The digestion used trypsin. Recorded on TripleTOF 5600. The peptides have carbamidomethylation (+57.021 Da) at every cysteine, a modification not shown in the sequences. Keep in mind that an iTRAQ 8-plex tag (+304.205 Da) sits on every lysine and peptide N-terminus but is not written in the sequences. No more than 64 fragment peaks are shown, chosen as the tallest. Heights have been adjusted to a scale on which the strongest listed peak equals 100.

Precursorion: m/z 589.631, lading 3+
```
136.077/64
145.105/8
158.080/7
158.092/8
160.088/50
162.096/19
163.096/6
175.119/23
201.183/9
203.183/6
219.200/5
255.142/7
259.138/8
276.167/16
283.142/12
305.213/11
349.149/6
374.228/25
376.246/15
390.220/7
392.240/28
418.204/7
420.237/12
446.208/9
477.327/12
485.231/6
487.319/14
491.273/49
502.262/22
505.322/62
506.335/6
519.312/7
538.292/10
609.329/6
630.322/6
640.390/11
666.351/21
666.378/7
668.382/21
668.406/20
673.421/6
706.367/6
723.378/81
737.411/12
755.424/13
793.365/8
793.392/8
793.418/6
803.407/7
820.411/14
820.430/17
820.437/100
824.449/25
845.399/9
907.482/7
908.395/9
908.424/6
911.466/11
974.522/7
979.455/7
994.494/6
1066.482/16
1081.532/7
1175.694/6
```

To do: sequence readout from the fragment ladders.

The precursor is at m/z 589.631, its charge is 3+, and its neutral mass is 1765.871 Da.

y series, C-terminal end first, starting from the mass of water plus a proton (19.018):
y1 175.119: +156.101 = R
y2 276.167: +101.048 = T
y4 502.262: +226.095 = possibly E + P (order not shown)
y5 630.322: +128.060 = Q
y6 793.392: +163.070 = Y
y7 908.424: +115.032 = D
y8 979.455: +71.031 = A
y9 1066.482: +87.027 = S
What remains between the final y ion and the whole peptide (MH+)? 700.40 = a gap, left open

Starting from a proton (1.007), the b series reads from the N-terminus:
b1 376.246: +375.239 = A with the terminal +304.21
b2 491.273: +115.027 = D
b ion 974.522: +483.249 = a gap, left open

Given the precursor mass, the b ion at 491.273 and the y ion at 1066.482 break bonds that are 210.13 apart: possibly L/I + P (order not shown)

Sequence with mass gaps: AD[gap 210.13]SADYQ[gap 226.095]TR.

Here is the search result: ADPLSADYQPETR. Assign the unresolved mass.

PL weighs 210.137, for the gap of 210.13.
PE weighs 226.095, for the gap of 226.095.
Peptide mass: 1765.879 Da (calculated).

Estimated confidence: firm, 99%
Assigned peaks: 136.077 immonium Y, 158.092 y1-NH3, 175.119 y1, 259.138 y2-NH3, 276.167 y2, 305.213 intact tag, 376.246 b1, 485.231 y4-NH3, 491.273 b2, 502.262 y4, 630.322 y5, 793.392 y6, 908.424 y7, 974.522 b7, 979.455 y8, 1066.482 y9